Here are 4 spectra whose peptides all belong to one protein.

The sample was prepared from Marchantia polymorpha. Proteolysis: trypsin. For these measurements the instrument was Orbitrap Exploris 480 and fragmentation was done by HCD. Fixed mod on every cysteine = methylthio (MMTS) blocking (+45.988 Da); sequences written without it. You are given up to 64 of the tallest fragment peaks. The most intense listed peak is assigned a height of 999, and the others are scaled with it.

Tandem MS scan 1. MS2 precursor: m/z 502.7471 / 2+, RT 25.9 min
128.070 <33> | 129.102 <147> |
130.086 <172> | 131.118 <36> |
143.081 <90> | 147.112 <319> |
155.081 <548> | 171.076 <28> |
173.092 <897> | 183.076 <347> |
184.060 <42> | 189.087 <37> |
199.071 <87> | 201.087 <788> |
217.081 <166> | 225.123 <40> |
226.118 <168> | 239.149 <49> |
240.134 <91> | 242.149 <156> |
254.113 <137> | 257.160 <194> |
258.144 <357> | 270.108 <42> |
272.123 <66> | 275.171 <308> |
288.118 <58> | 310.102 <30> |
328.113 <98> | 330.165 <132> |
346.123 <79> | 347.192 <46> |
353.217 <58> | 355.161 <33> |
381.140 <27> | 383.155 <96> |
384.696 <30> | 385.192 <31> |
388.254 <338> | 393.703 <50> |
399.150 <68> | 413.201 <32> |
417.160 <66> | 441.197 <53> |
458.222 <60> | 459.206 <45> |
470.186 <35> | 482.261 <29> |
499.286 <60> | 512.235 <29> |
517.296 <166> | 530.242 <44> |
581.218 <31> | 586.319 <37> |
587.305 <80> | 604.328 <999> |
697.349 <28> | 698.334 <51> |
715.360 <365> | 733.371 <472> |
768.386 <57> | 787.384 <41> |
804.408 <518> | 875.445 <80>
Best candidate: EAAESELQK, probability 0.99
Fragment annotation:
128.070 <33> (?) | 129.102 <147> (y1-H2O) |
130.086 <172> (y1-NH3) | 131.118 <36> (?) |
143.081 <90> (int. AA) | 147.112 <319> (y1) |
155.081 <548> (?) | 171.076 <28> (?) |
173.092 <897> (a2) | 183.076 <347> (b2-H2O) |
184.060 <42> (?) | 189.087 <37> (int. ES-CO) |
199.071 <87> (int. ES-H2O) | 201.087 <788> (b2) |
217.081 <166> (int. ES) | 225.123 <40> (?) |
226.118 <168> (?) | 239.149 <49> (?) |
240.134 <91> (?) | 242.149 <156> (int. LQ) |
254.113 <137> (b3-H2O) | 257.160 <194> (y2-H2O) |
258.144 <357> (y2-NH3) | 270.108 <42> (int. AES-H2O) |
272.123 <66> (b3) | 275.171 <308> (y2) |
288.118 <58> (int. AES) | 310.102 <30> (?) |
328.113 <98> (int. ESE-H2O) | 330.165 <132> (int. SEL) |
346.123 <79> (int. ESE) | 347.192 <46> (?) |
353.217 <58> (?) | 355.161 <33> (?) |
381.140 <27> (?) | 383.155 <96> (b4-H2O) |
384.696 <30> (?) | 385.192 <31> (?) |
388.254 <338> (y3) | 393.703 <50> (y7-H2O++) |
399.150 <68> (?) | 413.201 <32> (?) |
417.160 <66> (int. AESE) | 441.197 <53> (?) |
458.222 <60> (int. SELQ) | 459.206 <45> (int. ESEL) |
470.186 <35> (b5-H2O) | 482.261 <29> (?) |
499.286 <60> (y4-H2O) | 512.235 <29> (?) |
517.296 <166> (y4) | 530.242 <44> (?) |
581.218 <31> (?) | 586.319 <37> (y5-H2O) |
587.305 <80> (y5-NH3) | 604.328 <999> (y5) |
697.349 <28> (?) | 698.334 <51> (?) |
715.360 <365> (y6-H2O) | 733.371 <472> (y6) |
768.386 <57> (?) | 787.384 <41> (y7-NH3) |
804.408 <518> (y7) | 875.445 <80> (y8)

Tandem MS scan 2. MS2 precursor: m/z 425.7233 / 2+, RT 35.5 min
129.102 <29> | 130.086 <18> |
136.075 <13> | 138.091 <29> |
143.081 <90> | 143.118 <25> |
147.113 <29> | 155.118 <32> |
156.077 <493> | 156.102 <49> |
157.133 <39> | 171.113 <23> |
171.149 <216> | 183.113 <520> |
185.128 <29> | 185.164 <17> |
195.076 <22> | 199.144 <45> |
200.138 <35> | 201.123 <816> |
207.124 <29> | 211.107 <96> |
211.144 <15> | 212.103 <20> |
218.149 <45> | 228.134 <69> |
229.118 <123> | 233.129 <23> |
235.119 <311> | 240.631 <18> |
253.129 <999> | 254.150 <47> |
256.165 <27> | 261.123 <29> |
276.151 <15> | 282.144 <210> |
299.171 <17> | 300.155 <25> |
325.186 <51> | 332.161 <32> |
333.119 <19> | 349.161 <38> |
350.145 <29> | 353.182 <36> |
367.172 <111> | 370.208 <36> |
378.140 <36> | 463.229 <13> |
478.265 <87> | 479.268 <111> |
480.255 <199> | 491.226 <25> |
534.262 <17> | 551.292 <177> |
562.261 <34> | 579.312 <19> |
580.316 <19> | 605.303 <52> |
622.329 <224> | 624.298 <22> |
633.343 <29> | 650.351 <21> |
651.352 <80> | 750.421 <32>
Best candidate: EVAALNPH, probability 0.99
Fragment annotation:
129.102 <29> (?) | 130.086 <18> (?) |
136.075 <13> (?) | 138.091 <29> (?) |
143.081 <90> (int. AA) | 143.118 <25> (int. VA-CO) |
147.113 <29> (?) | 155.118 <32> (?) |
156.077 <493> (y1) | 156.102 <49> (?) |
157.133 <39> (int. AL-CO) | 171.113 <23> (int. VA) |
171.149 <216> (?) | 183.113 <520> (?) |
185.128 <29> (int. AL) | 185.164 <17> (?) |
195.076 <22> (?) | 199.144 <45> (?) |
200.138 <35> (int. LN-CO) | 201.123 <816> (a2) |
207.124 <29> (?) | 211.107 <96> (b2-H2O) |
211.144 <15> (?) | 212.103 <20> (int. NP) |
218.149 <45> (?) | 228.134 <69> (int. LN) |
229.118 <123> (b2) | 233.129 <23> (?) |
235.119 <311> (y2-H2O) | 240.631 <18> (y4++) |
253.129 <999> (y2) | 254.150 <47> (?) |
256.165 <27> (int. AAL) | 261.123 <29> (?) |
276.151 <15> (y5++) | 282.144 <210> (b3-H2O) |
299.171 <17> (int. ALN) | 300.155 <25> (b3) |
325.186 <51> (int. LNP) | 332.161 <32> (?) |
333.119 <19> (?) | 349.161 <38> (y3-H2O) |
350.145 <29> (y3-NH3) | 353.182 <36> (b4-H2O) |
367.172 <111> (y3) | 370.208 <36> (int. AALN) |
378.140 <36> (?) | 463.229 <13> (y4-NH3) |
478.265 <87> (?) | 479.268 <111> (?) |
480.255 <199> (y4) | 491.226 <25> (?) |
534.262 <17> (y5-NH3) | 551.292 <177> (y5) |
562.261 <34> (?) | 579.312 <19> (?) |
580.316 <19> (?) | 605.303 <52> (y6-NH3) |
622.329 <224> (y6) | 624.298 <22> (?) |
633.343 <29> (?) | 650.351 <21> (?) |
651.352 <80> (?) | 750.421 <32> (?)

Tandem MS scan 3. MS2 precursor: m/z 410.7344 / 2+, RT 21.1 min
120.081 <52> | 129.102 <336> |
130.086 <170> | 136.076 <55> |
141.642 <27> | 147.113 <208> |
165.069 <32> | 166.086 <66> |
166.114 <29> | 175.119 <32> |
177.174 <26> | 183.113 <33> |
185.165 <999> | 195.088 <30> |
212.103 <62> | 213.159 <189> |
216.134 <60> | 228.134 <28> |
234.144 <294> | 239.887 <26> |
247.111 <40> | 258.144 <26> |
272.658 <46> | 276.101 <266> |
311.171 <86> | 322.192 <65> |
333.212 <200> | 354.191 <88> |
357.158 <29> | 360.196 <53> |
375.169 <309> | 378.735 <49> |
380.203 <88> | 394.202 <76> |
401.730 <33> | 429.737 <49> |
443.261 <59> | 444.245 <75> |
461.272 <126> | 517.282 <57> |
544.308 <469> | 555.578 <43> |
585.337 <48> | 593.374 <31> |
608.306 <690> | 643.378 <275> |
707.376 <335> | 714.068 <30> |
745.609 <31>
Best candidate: LVM(+15.99)QVSK, probability 0.99
Fragment annotation:
120.081 <52> (?) | 129.102 <336> (y1-H2O) |
130.086 <170> (y1-NH3) | 136.076 <55> (?) |
141.642 <27> (?) | 147.113 <208> (y1) |
165.069 <32> (?) | 166.086 <66> (?) |
166.114 <29> (?) | 175.119 <32> (?) |
177.174 <26> (?) | 183.113 <33> (?) |
185.165 <999> (a2) | 195.088 <30> (?) |
212.103 <62> (?) | 213.159 <189> (b2) |
216.134 <60> (y2-H2O) | 228.134 <28> (int. QV) |
234.144 <294> (y2) | 239.887 <26> (?) |
247.111 <40> (int. VM(+15.99)) | 258.144 <26> (?) |
272.658 <46> (?) | 276.101 <266> (int. M(+15.99)Q) |
311.171 <86> (?) | 322.192 <65> (y6-CH4SO++) |
333.212 <200> (y3) | 354.191 <88> (y6++) |
357.158 <29> (?) | 360.196 <53> (b3) |
375.169 <309> (int. VM(+15.99)Q) | 378.735 <49> (precursor-CH4SO++) |
380.203 <88> (?) | 394.202 <76> (?) |
401.730 <33> (precursor-H2O++) | 429.737 <49> (?) |
443.261 <59> (y4-H2O) | 444.245 <75> (y4-NH3) |
461.272 <126> (y4) | 517.282 <57> (?) |
544.308 <469> (y5-CH4SO) | 555.578 <43> (?) |
585.337 <48> (?) | 593.374 <31> (?) |
608.306 <690> (y5) | 643.378 <275> (y6-CH4SO) |
707.376 <335> (y6) | 714.068 <30> (?) |
745.609 <31> (?)

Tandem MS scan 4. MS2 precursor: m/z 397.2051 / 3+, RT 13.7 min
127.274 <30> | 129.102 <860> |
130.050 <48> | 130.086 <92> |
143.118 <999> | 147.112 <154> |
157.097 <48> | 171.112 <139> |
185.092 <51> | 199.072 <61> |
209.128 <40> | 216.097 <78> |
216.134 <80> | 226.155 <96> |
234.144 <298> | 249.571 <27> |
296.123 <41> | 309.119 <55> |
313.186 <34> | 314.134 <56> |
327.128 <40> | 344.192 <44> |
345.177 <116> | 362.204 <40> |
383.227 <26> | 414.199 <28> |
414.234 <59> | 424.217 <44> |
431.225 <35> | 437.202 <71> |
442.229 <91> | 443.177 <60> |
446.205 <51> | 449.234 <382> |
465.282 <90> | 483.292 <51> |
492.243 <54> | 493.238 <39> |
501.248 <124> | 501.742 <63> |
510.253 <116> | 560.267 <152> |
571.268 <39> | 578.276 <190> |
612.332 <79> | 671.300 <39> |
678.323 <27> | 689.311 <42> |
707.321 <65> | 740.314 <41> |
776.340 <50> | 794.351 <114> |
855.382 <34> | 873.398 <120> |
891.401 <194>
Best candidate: GLKPSEESQSK, probability 0.99
Fragment annotation:
127.274 <30> (?) | 129.102 <860> (y1-H2O) |
130.050 <48> (?) | 130.086 <92> (y1-NH3) |
143.118 <999> (a2) | 147.112 <154> (y1) |
157.097 <48> (int. PS-CO) | 171.112 <139> (b2) |
185.092 <51> (int. PS) | 199.072 <61> (?) |
209.128 <40> (?) | 216.097 <78> (int. SQ) |
216.134 <80> (y2-H2O) | 226.155 <96> (int. KP) |
234.144 <298> (y2) | 249.571 <27> (?) |
296.123 <41> (int. PSE-H2O) | 309.119 <55> (?) |
313.186 <34> (int. KPS) | 314.134 <56> (int. PSE) |
327.128 <40> (?) | 344.192 <44> (y3-H2O) |
345.177 <116> (y3-NH3) | 362.204 <40> (y3) |
383.227 <26> (?) | 414.199 <28> (?) |
414.234 <59> (?) | 424.217 <44> (?) |
431.225 <35> (y4-H2O) | 437.202 <71> (y8-H2O++) |
442.229 <91> (int. KPSE) | 443.177 <60> (int. PSEE) |
446.205 <51> (y8++) | 449.234 <382> (y4) |
465.282 <90> (b5-H2O) | 483.292 <51> (b5) |
492.243 <54> (?) | 493.238 <39> (?) |
501.248 <124> (y9-H2O++) | 501.742 <63> (y9-NH3++) |
510.253 <116> (y9++) | 560.267 <152> (y5-H2O) |
571.268 <39> (?) | 578.276 <190> (y5) |
612.332 <79> (b6) | 671.300 <39> (?) |
678.323 <27> (?) | 689.311 <42> (y6-H2O) |
707.321 <65> (y6) | 740.314 <41> (?) |
776.340 <50> (y7-H2O) | 794.351 <114> (y7) |
855.382 <34> (?) | 873.398 <120> (y8-H2O) |
891.401 <194> (y8)

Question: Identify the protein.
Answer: LysM domain-containing protein (AXG93_4448s1050, A0A176VD03).